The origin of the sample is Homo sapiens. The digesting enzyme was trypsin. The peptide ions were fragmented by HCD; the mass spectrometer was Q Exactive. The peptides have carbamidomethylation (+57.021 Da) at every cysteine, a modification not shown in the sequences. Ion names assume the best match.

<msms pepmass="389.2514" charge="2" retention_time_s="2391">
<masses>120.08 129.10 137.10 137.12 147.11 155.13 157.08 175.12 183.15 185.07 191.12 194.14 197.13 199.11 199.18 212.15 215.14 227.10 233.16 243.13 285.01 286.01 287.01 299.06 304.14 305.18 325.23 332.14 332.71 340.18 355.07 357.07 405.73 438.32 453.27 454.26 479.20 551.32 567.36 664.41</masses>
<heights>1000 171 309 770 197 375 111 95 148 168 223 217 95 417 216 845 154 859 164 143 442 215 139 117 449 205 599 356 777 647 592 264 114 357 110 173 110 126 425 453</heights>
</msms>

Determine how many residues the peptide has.
7 residues.

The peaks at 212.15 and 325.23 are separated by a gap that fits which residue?
The separation is 113.08, consistent with leucine or isoleucine (L/I) at residue mass 113.08.

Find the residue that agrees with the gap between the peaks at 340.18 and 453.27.
A difference of 113.09 is observed; it matches leucine or isoleucine (L/I), residue mass 113.08.

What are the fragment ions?
137.12,y1-H2O+
155.13,y1+
183.15,a2+
194.14,y2-H2O+
212.15,y2+
325.23,y3+
332.71,y6++
340.18,b3+
438.32,y4+
453.27,b4+
567.36,y5+
664.41,y6+

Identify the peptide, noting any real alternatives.
- LPEILGK(+8.01), high, 99%

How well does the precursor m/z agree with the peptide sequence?
Calc. m/z 389.2516, error -0.6 ppm.

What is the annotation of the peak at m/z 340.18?
m/z: 340.18 | Ion: b3+ | Description: the first 3 residues (LPE), charge 1+